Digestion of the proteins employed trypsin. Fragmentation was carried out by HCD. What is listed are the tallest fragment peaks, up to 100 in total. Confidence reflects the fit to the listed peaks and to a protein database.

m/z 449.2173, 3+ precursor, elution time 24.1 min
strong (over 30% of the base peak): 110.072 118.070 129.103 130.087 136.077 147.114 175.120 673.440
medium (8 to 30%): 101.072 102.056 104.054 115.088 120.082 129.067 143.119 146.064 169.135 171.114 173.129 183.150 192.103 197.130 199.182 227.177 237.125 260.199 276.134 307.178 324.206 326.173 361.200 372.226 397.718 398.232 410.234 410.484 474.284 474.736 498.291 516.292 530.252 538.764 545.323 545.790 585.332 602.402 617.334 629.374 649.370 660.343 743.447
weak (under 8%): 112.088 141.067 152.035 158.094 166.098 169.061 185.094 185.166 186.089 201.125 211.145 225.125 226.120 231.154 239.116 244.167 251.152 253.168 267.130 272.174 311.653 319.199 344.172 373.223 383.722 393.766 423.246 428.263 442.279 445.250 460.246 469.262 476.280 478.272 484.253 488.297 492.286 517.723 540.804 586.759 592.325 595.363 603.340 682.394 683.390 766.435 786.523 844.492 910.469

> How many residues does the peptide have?
A total of 12 residues.

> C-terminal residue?
R (arginine).

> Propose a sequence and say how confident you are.
#1 GAHTTM(ox)ADALWR 98%

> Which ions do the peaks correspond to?
H immonium 110.072; y1 175.120; y4 545.323; y2 361.200; M immonium 104.054; y3 474.284; y5 660.343; b2 129.067; a2 101.072; y1-NH3 158.094; y2-NH3 344.172; R-NH3 immonium 112.088

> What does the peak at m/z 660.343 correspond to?
The signal at m/z 660.343 is annotated y5: the last 5 residues (DALWR), charge 1+.

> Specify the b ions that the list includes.
b2.

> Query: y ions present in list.
y1, y2, y3, y4 and y5.

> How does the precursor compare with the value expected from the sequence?
From the calculated m/z, 449.2154, an error of +4.2 ppm follows.